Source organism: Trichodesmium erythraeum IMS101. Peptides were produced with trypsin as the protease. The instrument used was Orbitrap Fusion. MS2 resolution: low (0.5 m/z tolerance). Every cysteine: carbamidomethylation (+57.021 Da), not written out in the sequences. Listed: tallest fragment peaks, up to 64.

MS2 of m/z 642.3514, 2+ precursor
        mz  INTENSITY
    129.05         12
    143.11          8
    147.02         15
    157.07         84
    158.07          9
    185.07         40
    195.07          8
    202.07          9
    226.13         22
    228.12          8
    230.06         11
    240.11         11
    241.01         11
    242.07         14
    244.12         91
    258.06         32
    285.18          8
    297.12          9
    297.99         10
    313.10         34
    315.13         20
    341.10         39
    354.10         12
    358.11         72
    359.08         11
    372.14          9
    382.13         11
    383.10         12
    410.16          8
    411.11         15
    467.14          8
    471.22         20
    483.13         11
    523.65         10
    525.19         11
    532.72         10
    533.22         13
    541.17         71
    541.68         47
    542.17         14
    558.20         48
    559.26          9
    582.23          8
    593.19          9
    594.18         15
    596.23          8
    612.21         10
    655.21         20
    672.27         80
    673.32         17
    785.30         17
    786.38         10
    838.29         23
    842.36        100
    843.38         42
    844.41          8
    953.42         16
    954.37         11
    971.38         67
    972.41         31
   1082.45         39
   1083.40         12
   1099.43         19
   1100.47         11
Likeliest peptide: ALQEGLNSINPK (very high, 99%)
Elemental formula: C55H94N16O19 | Matched intensity: 72% | Cleavages seen: 10 of 11 | Order not shown by the fragments: A1-L2
Assigned peaks: 129.05: y1-H2O, 147.02: y1, 157.07: a2, 185.07: b2, 226.13: y2-H2O, 244.12: y2, 285.18: a3, 313.10: b3, 341.10: y3-NH3, 358.11: y3, 359.08: y3 13C, 471.22: y4, 541.17: y5-NH3 or y10-H2O 2+, 558.20: y5, 559.26: y5 13C, 594.18: b6-H2O, 612.21: b6, 655.21: y6-NH3, 672.27: y6, 673.32: y6 13C, 785.30: y7, 786.38: y7 13C, 842.36: y8, 843.38: y8 13C, 953.42: y9-H2O, 971.38: y9, 972.41: y9 13C, 1082.45: y10-NH3, 1083.40: y10-NH3 13C, 1099.43: y10, 1100.47: y10 13C